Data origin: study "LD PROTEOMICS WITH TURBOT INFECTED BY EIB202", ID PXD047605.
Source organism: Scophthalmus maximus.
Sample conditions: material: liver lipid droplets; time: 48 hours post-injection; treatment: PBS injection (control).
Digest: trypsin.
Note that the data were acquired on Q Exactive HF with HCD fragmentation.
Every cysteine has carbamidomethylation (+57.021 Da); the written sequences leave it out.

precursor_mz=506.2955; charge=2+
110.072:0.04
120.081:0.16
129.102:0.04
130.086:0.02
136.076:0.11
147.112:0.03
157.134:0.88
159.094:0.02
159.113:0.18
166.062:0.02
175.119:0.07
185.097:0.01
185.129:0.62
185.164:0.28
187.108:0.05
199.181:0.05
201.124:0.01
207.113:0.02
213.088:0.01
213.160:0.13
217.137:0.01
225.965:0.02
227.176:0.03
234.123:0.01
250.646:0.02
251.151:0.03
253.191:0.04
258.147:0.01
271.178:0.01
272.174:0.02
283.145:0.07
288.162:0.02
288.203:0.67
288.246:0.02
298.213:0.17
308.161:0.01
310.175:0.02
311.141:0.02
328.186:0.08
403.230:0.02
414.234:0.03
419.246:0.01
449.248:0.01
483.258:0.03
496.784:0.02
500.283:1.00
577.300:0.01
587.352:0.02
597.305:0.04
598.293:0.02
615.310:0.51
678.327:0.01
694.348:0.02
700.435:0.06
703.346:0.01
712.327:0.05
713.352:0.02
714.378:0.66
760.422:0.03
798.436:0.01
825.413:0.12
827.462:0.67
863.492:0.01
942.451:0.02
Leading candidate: AIIVDPDIR
Match probability: 0.99
Runners-up: none
PTMs: none; Mass error: +0.4 ppm; Explained intensity: 80%; Order not shown by the fragments: A1-I2
Labelled peaks: y1 at 175.119; y2 at 288.203; y3 at 403.230; y4 at 500.283; y4++ at 250.646; y5 at 615.310; y5++ at 308.161; y6 at 714.378; y7 at 827.462; y7++ at 414.234; b2 at 185.129; b3 at 298.213; y2-NH3 at 271.178; y4-NH3 at 483.258; y5-H2O at 597.305; a2 at 157.134; int(IV-CO) at 185.164; int(II-CO) at 199.181; int(DP) at 213.088; int(IV) at 213.160; int(II) at 227.176; int(IVD) at 328.186